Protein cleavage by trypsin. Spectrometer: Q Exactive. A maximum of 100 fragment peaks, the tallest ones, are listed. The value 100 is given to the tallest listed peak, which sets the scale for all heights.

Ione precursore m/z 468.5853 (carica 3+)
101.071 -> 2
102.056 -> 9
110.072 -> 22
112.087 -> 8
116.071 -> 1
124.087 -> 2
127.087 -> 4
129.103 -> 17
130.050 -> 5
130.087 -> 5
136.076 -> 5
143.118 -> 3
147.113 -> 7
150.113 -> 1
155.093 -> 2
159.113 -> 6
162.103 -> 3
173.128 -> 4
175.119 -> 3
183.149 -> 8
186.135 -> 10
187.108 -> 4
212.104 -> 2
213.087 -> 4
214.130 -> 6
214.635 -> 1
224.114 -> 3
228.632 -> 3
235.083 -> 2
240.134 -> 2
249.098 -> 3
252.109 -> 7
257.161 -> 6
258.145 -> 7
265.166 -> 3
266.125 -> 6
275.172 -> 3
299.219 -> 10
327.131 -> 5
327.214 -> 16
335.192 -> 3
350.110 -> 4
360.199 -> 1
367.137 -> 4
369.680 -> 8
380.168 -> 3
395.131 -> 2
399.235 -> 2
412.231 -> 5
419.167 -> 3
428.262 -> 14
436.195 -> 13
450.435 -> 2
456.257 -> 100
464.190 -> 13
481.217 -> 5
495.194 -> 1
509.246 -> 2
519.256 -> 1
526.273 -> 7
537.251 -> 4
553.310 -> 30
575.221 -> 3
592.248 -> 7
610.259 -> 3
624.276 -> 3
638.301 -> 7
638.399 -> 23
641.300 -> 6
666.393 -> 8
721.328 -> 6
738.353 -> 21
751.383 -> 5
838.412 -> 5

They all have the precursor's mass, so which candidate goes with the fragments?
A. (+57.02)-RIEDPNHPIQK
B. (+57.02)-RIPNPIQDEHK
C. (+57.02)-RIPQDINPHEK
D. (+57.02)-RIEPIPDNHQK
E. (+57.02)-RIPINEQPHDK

(+57.02)-RIEPIPDNHQK, candidate D. How many b and y ions does each candidate match? 6 for A, 3 for B, 3 for C, 13 for D and 3 for E.

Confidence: 0.85
Labelled peaks: 101.071 is immonium Q, 102.056 is immonium E, 110.072 is immonium H, 112.087 is immonium R-NH3, 129.103 is y1-H2O+, 130.087 is y1-NH3+, 147.113 is y1+, 186.135 is a1+, 213.087 is int PD, 214.130 is b1+, 224.114 is int NH-CO, 228.632 is b3++, 252.109 is int NH, 257.161 is y2-H2O+, 258.145 is y2-NH3+, 266.125 is int HQ, 275.172 is y2+, 299.219 is a2+, 327.131 is int PDN, 327.214 is b2+, 367.137 is int DNH, 369.680 is y6++, 380.168 is int NHQ, 412.231 is y3+, 428.262 is a3+, 456.257 is b3+, 464.190 is int PDNH, 495.194 is int DNHQ, 509.246 is y4-NH3+, 526.273 is y4+, 553.310 is b4+, 592.248 is int PDNHQ, 624.276 is y5-NH3+, 638.399 is a5+, 641.300 is y5+, 666.393 is b5+, 721.328 is y6-NH3+, 738.353 is y6+